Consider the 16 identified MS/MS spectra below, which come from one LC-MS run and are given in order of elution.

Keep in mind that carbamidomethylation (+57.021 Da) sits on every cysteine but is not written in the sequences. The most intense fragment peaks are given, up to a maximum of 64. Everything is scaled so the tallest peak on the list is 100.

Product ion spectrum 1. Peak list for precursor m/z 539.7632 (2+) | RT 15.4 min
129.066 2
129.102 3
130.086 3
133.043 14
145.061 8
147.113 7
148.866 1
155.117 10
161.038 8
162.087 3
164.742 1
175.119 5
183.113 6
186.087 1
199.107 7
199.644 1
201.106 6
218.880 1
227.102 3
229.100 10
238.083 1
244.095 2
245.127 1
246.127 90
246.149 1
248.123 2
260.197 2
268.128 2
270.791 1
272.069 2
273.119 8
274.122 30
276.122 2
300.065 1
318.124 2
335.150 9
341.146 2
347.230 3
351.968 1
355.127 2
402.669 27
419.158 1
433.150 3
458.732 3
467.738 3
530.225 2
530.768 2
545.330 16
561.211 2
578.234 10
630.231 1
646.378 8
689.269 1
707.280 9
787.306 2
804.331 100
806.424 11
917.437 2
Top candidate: SGQCTPTSIK
Probability: 0.90
Theoretical neutral mass: 1077.5125 Da | Protein's organism: Dictyostelium discoideum | Precursor neutral mass: 1077.512 Da
Fragment annotation: y1 (147.113), y2 (260.197), y3 (347.230), y5 (545.330), y6 (646.378), y8(2+) (467.738), b2 (145.061), b3 (273.119), b4 (433.150), y1-H2O (129.102), y1-NH3 (130.086), y8-NH3 (917.437), y8-H2O(2+) (458.732), a3 (245.127), immonium C(cam) (133.043)

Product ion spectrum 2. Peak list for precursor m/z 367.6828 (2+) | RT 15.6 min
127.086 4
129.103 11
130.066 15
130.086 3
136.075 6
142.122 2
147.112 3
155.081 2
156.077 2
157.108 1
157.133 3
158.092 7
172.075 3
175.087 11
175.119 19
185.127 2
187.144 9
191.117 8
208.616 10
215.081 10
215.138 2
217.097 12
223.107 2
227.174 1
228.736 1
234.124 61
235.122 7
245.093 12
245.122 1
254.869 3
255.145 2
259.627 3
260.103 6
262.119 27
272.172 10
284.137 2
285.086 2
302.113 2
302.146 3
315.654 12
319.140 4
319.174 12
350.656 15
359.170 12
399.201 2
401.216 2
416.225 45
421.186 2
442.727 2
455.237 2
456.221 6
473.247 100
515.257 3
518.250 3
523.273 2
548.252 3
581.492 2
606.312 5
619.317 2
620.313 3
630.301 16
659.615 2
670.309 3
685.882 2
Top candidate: NFGPGSR
Probability: 0.99
Theoretical neutral mass: 733.3507 Da | Protein's organism: Dictyostelium discoideum | Precursor neutral mass: 733.351 Da
Fragment annotation: y1 (175.119), y3 (319.174), y4 (416.225), y4(2+) (208.616), y5 (473.247), y6 (620.313), b2 (262.119), b3 (319.140), y1-H2O (157.108), y1-NH3 (158.092), y2-NH3 (245.122), y3-NH3 (302.146), y4-NH3 (399.201), y5-H2O (455.237), y5-NH3 (456.221), b2-NH3 (245.093), b3-NH3 (302.113), a2 (234.124), p-NH3(2+) (359.170), internal GP-CO (127.086), internal GP (155.081)

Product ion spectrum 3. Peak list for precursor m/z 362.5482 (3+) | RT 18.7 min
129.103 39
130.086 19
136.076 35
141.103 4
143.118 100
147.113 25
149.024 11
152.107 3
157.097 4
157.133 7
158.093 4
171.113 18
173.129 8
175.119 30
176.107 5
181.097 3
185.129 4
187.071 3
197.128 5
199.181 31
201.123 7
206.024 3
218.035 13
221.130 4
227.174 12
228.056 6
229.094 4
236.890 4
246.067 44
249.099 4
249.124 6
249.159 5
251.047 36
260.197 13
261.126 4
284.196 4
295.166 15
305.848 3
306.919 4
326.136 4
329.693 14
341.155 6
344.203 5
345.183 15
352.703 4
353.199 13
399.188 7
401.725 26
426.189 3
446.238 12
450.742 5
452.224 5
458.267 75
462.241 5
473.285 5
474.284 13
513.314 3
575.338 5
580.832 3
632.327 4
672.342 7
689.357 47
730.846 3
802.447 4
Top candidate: GILLGENNKK
Probability: 0.98
Theoretical neutral mass: 1084.6241 Da | Protein's organism: Dictyostelium discoideum | Precursor neutral mass: 1084.623 Da
Fragment annotation: y1 (147.113), y6 (689.357), y6(2+) (345.183), y7 (802.447), y7(2+) (401.725), y8(2+) (458.267), y8(3+) (305.848), b2 (171.113), b3 (284.196), y1-H2O (129.103), y1-NH3 (130.086), a2 (143.118), internal GE (187.071), internal IL-CO (199.181), internal IL (227.174), internal NN (229.094)

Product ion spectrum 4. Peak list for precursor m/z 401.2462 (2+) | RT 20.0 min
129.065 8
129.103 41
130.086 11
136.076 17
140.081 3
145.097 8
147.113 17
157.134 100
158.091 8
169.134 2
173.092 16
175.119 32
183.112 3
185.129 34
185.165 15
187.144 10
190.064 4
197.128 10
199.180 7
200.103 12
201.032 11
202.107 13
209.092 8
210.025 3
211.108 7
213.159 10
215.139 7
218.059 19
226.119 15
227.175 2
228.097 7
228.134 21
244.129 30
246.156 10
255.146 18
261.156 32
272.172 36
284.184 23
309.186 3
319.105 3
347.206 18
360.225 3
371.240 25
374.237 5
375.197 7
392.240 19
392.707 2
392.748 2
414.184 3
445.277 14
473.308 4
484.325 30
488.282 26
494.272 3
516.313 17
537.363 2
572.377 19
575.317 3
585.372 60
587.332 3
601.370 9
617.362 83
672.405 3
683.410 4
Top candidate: AITAALNK
Probability: 0.99
Theoretical neutral mass: 800.4756 Da | Protein's organism: Dictyostelium discoideum | Precursor neutral mass: 800.478 Da
Fragment annotation: y1 (147.113), y2 (261.156), y3 (374.237), y4 (445.277), y5 (516.313), y6 (617.362), y6(2+) (309.186), b2 (185.129), y1-H2O (129.103), y1-NH3 (130.086), y2-NH3 (244.129), a2 (157.134), p-H2O(2+) (392.240)
Probable second peptide in the scan: GCTLVPR, charge 2, m/z 401.72; its peaks: y1 (175.119), b2 (218.059), y2 (272.172), b3 (319.105), y3 (371.240), y4 (484.325), y5 (585.372)

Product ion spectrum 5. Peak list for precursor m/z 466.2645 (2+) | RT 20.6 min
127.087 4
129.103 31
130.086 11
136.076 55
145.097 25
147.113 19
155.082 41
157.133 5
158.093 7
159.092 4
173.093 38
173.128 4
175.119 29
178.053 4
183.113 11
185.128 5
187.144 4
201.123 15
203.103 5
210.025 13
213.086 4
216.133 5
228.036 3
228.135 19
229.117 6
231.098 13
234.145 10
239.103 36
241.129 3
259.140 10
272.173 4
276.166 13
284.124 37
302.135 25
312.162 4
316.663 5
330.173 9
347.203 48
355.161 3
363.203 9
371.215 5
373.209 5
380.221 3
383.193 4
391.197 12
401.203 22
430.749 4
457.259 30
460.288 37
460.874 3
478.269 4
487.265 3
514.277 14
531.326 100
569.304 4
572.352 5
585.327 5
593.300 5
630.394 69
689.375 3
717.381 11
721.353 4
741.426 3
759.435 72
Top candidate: ATEVALATR
Probability: 0.99
Theoretical neutral mass: 930.5134 Da | Protein's organism: Dictyostelium discoideum | Precursor neutral mass: 930.514 Da
Fragment annotation: y1 (175.119), y2 (276.166), y3 (347.203), y4 (460.288), y5 (531.326), y6 (630.394), y7 (759.435), y7(2+) (380.221), y8(2+) (430.749), b2 (173.093), b3 (302.135), b4 (401.203), b6 (585.327), y1-NH3 (158.093), y2-NH3 (259.140), y3-NH3 (330.173), y7-H2O (741.426), y7-H2O(2+) (371.215), b2-H2O (155.082), b3-H2O (284.124), b4-H2O (383.193), a2 (145.097), a4 (373.209), p-H2O(2+) (457.259), internal AL-CO (157.133), internal AL (185.128), internal EV-CO (201.123), internal TE-CO (203.103), internal TE-H2O (213.086), internal EV (229.117), internal TE (231.098)

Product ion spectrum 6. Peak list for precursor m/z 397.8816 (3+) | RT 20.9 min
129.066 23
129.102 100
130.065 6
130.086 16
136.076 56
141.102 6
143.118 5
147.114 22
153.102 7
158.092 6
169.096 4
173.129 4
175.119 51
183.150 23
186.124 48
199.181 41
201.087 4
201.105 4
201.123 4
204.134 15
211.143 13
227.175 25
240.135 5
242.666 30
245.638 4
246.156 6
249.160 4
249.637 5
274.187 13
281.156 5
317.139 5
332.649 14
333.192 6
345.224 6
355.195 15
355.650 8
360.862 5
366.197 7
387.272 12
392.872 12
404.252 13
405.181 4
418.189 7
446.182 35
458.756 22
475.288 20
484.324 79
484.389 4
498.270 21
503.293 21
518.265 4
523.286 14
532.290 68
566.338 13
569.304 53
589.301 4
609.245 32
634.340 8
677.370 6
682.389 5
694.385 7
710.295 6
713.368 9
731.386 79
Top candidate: GAFGKPMGTVAR
Probability: 0.99
Theoretical neutral mass: 1190.6230 Da | Protein's organism: Dictyostelium discoideum | Precursor neutral mass: 1190.623 Da
Fragment annotation: y1 (175.119), y2 (246.156), y3 (345.224), y5 (503.293), y6 (634.340), y7 (731.386), y7(2+) (366.197), y9(2+) (458.756), y10(2+) (532.290), y10(3+) (355.195), b2 (129.066), y1-NH3 (158.092), y10-H2O(2+) (523.286), internal FGK (333.192)

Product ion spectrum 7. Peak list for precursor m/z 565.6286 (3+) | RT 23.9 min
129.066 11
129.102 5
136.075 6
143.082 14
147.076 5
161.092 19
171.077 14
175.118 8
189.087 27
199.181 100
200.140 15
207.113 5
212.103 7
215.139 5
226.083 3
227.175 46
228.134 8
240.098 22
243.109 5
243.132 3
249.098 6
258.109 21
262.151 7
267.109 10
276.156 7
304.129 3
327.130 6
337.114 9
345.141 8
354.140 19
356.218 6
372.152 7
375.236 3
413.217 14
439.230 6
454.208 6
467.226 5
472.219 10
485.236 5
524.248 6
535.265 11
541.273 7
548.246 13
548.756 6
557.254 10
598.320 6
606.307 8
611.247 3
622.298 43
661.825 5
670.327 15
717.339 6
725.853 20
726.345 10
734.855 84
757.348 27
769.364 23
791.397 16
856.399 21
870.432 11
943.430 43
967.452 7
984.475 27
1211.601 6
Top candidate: IIEQNINLSEQHEK
Probability: 0.99
Theoretical neutral mass: 1693.8635 Da | Protein's organism: Dictyostelium discoideum | Precursor neutral mass: 1693.864 Da
Fragment annotation: y2 (276.156), y3 (413.217), y3(2+) (207.113), y4 (541.273), y6 (757.348), y7 (870.432), y8 (984.475), y10 (1211.601), y10(2+) (606.307), y12(2+) (734.855), y13(2+) (791.397), b2 (227.175), b3 (356.218), b5 (598.320), y1-H2O (129.102), y4-NH3 (524.248), y8-NH3 (967.452), y11-NH3(2+) (661.825), y12-H2O(2+) (725.853), y12-NH3(2+) (726.345), a2 (199.181), internal NI-CO (200.140), internal IE-CO (215.139), internal NI (228.134), internal EQ-H2O (240.098), internal QN (243.109), internal IE (243.132), internal HE-H2O (249.098), internal EQ (258.109), internal HE (267.109), internal SEQ-H2O (327.130), internal SEQ (345.141), internal EQN-H2O (354.140), internal EQN (372.152), internal IEQN (485.236)
Probable second peptide in the scan: STSSFSCLSR, charge 2, m/z 566.26; its peaks: y1 (175.118), b2 (189.087), y2 (262.151), y3 (375.236), y4 (535.265), y5 (622.298), y6 (769.364), y7 (856.399), y8 (943.430)

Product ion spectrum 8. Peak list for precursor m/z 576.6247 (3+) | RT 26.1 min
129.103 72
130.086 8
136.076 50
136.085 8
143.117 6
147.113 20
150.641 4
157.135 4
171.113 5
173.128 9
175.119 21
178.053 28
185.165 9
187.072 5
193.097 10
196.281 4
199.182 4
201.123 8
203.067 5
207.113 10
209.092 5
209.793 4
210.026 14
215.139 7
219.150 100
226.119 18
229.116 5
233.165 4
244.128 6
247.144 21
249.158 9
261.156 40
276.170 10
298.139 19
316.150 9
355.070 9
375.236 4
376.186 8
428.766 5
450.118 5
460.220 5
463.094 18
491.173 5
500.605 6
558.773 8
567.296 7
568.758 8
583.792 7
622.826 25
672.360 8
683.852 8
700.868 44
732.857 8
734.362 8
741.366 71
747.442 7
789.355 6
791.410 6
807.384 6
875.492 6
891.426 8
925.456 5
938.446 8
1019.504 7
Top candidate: FVDSIFKADSNKDNK
Probability: 0.99
Theoretical neutral mass: 1726.8526 Da | Protein's organism: Dictyostelium discoideum | Precursor neutral mass: 1726.852 Da
Fragment annotation: y1 (147.113), y2 (261.156), y3 (376.186), y8 (891.426), y9 (1019.504), y10(2+) (583.792), y12(2+) (683.852), y13(2+) (741.366), b2 (247.144), b13(2+) (734.362), y1-H2O (129.103), y1-NH3 (130.086), y2-NH3 (244.128), y13-NH3(2+) (732.857), a2 (219.150), internal DSI-H2O (298.139), internal DSI (316.150)

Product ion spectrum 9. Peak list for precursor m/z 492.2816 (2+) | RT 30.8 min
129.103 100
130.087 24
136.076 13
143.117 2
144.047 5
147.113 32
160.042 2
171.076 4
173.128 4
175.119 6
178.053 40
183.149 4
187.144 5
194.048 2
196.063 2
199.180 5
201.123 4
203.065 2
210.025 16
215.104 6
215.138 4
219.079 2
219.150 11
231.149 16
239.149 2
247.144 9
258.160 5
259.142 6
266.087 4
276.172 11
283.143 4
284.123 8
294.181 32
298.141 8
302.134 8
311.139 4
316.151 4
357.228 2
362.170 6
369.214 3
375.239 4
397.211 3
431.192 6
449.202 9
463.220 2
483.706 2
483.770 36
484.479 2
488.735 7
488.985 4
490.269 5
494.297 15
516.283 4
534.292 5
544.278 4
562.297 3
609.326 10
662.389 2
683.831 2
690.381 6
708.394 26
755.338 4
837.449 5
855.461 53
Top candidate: KFVDSIFK
Probability: 0.99
Theoretical neutral mass: 982.5488 Da | Protein's organism: Dictyostelium discoideum | Precursor neutral mass: 982.549 Da
Fragment annotation: y1 (147.113), y2 (294.181), y4 (494.297), y5 (609.326), y6 (708.394), y7 (855.461), b2 (276.172), b3 (375.239), b4 (490.269), b6 (690.381), b7 (837.449), y1-H2O (129.103), y1-NH3 (130.087), b2-H2O (258.160), b2-NH3 (259.142), b3-H2O (357.228), a6 (662.389), p-NH3(2+) (483.770), internal SI-CO (173.128), internal SI (201.123), internal DS (203.065), internal VD (215.104), internal FV-CO (219.150), internal FV (247.144), internal VDS-H2O (284.123), internal DSI-H2O (298.141), internal VDS (302.134), internal DSI (316.151), internal FVD (362.170), internal FVDS (449.202), internal DSIF (463.220)

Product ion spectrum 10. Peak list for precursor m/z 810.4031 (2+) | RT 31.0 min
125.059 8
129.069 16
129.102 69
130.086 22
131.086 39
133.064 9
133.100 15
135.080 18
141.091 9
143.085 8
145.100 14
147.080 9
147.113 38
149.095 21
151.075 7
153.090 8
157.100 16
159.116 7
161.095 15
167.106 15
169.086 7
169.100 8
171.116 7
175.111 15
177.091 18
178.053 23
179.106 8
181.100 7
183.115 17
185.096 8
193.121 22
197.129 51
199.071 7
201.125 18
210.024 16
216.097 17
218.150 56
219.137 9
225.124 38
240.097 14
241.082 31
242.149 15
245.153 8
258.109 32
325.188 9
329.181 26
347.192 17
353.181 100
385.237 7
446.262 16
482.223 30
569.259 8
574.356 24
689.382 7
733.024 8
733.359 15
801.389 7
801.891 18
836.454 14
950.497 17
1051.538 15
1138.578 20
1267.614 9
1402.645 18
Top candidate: [Gln->pyro-Glu]-QLQESTNFDKVEAK
Probability: 0.99
Theoretical neutral mass: 1618.7839 Da | Protein's organism: Dictyostelium discoideum | Precursor neutral mass: 1618.792 Da
Fragment annotation: y1 (147.113), y2 (218.150), y3 (347.192), y4 (446.262), y5 (574.356), y6 (689.382), y7 (836.454), y8 (950.497), y9 (1051.538), y10 (1138.578), y11 (1267.614), b2 (225.124), b3 (353.181), b4 (482.223), b5 (569.259), b12 (1402.645), y1-H2O (129.102), y1-NH3 (130.086), y2-NH3 (201.125), y3-H2O (329.181), a2 (197.129), a3 (325.188), p-H2O(2+) (801.389), p-NH3(2+) (801.891), internal TN (216.097), internal QE-H2O (240.097), internal LQ (242.149), internal QE (258.109)

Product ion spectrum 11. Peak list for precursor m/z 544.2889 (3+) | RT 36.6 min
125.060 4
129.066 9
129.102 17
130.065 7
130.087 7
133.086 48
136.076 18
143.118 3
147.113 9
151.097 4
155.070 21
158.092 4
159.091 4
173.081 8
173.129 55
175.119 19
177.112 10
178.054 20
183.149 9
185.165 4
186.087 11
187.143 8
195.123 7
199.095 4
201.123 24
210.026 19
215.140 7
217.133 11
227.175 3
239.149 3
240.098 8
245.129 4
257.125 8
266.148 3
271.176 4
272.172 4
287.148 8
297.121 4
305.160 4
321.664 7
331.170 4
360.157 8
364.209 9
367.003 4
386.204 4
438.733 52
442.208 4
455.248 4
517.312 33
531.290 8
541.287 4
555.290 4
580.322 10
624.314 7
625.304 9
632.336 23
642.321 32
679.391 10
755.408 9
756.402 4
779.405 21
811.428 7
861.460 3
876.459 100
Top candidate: SIGQQQIPFDTQIR
Probability: 0.99
Theoretical neutral mass: 1629.8475 Da | Protein's organism: Dictyostelium discoideum | Precursor neutral mass: 1629.845 Da
Fragment annotation: y1 (175.119), y4 (517.312), y5 (632.336), y6 (779.405), y7 (876.459), y7(2+) (438.733), b2 (201.123), b4 (386.204), b6 (642.321), b7 (755.408), y1-NH3 (158.092), y2-NH3 (271.176), b6-H2O (624.314), a2 (173.129), internal GQ (186.087), internal PF-CO (217.133), internal PF (245.129), internal QQ (257.125), internal PFD (360.157), internal GQQQ (442.208)

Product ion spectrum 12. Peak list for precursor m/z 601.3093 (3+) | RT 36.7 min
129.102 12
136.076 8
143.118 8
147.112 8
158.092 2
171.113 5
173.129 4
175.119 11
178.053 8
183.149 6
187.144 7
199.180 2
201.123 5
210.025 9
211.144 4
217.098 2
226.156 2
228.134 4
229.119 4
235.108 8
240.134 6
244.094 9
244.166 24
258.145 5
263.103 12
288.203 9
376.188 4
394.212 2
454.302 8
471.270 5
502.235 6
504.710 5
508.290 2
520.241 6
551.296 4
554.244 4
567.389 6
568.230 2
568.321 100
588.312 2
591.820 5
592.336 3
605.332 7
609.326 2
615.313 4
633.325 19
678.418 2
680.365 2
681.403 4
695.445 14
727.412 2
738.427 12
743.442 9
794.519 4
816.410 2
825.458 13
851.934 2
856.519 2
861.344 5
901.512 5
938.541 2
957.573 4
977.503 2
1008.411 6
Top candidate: VACKDGDDFVQLPIPK
Probability: 0.99
Theoretical neutral mass: 1800.9080 Da | Protein's organism: Dictyostelium discoideum | Precursor neutral mass: 1800.906 Da
Fragment annotation: y1 (147.112), y2 (244.166), y4 (454.302), y5 (567.389), y6 (695.445), y7 (794.519), y14(2+) (816.410), y15(2+) (851.934), b2 (171.113), b8 (861.344), b9 (1008.411), b9(2+) (504.710), b10(2+) (554.244), y1-H2O (129.102), y2-H2O (226.156), y6-NH3 (678.418), a2 (143.118)

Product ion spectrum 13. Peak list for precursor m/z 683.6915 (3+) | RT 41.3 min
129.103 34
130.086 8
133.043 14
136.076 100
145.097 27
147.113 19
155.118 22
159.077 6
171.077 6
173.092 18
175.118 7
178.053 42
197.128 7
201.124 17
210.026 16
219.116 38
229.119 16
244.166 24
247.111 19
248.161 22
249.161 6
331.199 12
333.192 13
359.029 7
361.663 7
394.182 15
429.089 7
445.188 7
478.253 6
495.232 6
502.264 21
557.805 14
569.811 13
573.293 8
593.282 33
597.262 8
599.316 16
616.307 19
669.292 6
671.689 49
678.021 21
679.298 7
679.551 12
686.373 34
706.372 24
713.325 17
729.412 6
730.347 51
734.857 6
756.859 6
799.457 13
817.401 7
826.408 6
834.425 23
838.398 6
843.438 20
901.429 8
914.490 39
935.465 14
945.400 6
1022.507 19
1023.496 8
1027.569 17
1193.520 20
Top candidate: KLESDIIDLSTQLDTETK
Probability: 0.99
Theoretical neutral mass: 2048.0525 Da | Protein's organism: Dictyostelium discoideum | Precursor neutral mass: 2048.053 Da
Fragment annotation: y1 (147.113), y2 (248.161), y4 (478.253), y5 (593.282), y6 (706.372), y7 (834.425), y8 (935.465), y9 (1022.507), b5 (573.293), b6 (686.373), b7 (799.457), b8 (914.490), b9 (1027.569), b10(2+) (557.805), y1-H2O (129.103), y1-NH3 (130.086), y7-NH3 (817.401), b11-H2O(2+) (599.316), p-NH3(3+) (678.021)

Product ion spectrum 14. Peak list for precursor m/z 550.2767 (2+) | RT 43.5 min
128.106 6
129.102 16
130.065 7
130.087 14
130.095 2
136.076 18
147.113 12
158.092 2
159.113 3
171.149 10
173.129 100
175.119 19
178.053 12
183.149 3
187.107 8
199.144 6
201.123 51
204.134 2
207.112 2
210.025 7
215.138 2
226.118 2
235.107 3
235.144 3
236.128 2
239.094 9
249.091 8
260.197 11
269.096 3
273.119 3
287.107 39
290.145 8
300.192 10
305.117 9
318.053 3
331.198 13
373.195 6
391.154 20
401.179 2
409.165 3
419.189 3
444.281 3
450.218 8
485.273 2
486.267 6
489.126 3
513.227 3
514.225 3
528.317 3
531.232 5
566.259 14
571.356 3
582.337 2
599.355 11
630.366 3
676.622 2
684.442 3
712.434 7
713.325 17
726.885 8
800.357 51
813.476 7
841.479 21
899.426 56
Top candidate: SIVSFFEDR
Probability: 0.99
Theoretical neutral mass: 1098.5346 Da | Protein's organism: Dictyostelium discoideum | Precursor neutral mass: 1098.539 Da
Fragment annotation: y1 (175.119), y2 (290.145), y3 (419.189), y4 (566.259), y5 (713.325), y6 (800.357), y7 (899.426), y7(2+) (450.218), b2 (201.123), b3 (300.192), y1-NH3 (158.092), y2-NH3 (273.119), y3-H2O (401.179), a2 (173.129), internal VS-CO (159.113), internal VS (187.107), internal SF-CO (207.112), internal SF (235.107)

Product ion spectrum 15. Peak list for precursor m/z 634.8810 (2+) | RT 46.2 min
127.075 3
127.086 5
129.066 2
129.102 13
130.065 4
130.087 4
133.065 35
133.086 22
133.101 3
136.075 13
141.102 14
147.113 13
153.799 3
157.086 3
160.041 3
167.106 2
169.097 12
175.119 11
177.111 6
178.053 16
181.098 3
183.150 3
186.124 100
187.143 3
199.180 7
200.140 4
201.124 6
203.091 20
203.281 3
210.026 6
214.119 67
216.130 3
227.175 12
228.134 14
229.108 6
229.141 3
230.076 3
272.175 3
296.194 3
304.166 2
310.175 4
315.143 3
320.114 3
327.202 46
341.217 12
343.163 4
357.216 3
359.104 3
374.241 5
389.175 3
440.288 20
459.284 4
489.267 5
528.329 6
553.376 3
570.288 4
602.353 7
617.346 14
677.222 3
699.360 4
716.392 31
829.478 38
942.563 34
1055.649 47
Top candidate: NVLLINLDNLK
Probability: 0.99
Theoretical neutral mass: 1267.7500 Da | Protein's organism: Dictyostelium discoideum | Precursor neutral mass: 1267.747 Da
Fragment annotation: y1 (147.113), y3 (374.241), y4 (489.267), y5 (602.353), y6 (716.392), y7 (829.478), y8 (942.563), y9 (1055.649), y9(2+) (528.329), b2 (214.119), b3 (327.202), b4 (440.288), b5 (553.376), y1-H2O (129.102), y1-NH3 (130.087), y3-NH3 (357.216), y6-NH3 (699.360), b3-NH3 (310.175), a2 (186.124), internal LL-CO (199.180), internal IN-CO (200.140), internal LL (227.175), internal IN (228.134), internal DN (230.076), internal LIN (341.217), internal NLD (343.163)

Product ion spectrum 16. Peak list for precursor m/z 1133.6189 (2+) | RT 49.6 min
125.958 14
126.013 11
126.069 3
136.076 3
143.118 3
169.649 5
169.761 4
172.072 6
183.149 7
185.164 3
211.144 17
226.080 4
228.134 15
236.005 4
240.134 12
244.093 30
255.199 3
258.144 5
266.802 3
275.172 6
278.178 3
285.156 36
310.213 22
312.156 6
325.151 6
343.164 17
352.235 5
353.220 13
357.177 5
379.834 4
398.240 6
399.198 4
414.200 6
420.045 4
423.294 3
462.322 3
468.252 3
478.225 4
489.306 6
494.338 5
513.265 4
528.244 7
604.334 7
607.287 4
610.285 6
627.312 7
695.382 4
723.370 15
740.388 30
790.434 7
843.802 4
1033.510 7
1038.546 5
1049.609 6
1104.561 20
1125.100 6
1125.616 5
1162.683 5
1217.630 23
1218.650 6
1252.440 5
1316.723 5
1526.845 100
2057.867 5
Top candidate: INGINEVPLVIANESVDTLQK
Probability: 0.99
Theoretical neutral mass: 2265.2216 Da | Protein's organism: Dictyostelium discoideum | Precursor neutral mass: 2265.223 Da
Fragment annotation: y2 (275.172), y4 (489.306), y5 (604.334), y7 (790.434), y9 (1033.510), y10 (1104.561), y11 (1217.630), y12 (1316.723), y14 (1526.845), b2 (228.134), b3 (285.156), b4 (398.240), b7 (740.388), b10 (1049.609), b11 (1162.683), y2-NH3 (258.144), b7-NH3 (723.370), p-NH3(2+) (1125.100), internal NG (172.072), internal PL-CO (183.149), internal PL (211.144), internal NE-H2O (226.080), internal NE (244.093), internal VPL (310.213), internal NEV-H2O (325.151), internal NEV (343.164), internal INE (357.177), internal NGIN (399.198), internal GINE (414.200), internal PLVI (423.294), internal PLVIA (494.338)

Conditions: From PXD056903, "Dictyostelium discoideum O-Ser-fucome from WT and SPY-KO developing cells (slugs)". Source species: Dictyostelium discoideum. O-fucosylated proteins of Dictyostelium discoideum slugs were captured by immunoprecipitation with anti-O-Ser-fucose antibodies. Wild-type AX3 was compared with a spy knockout lacking the O-fucosyltransferase, using three biological replicates with three technical replicates each. Recorded for this sample: strain: AX3; genotype: wild type; treatment: immunoprecipitation with anti-O-Ser-fucose antibody; extract: anti-FOS immunoprecipitate. Peptides were produced with trypsin as the protease. Fragmentation was carried out by HCD, with Q Exactive Plus as the instrument.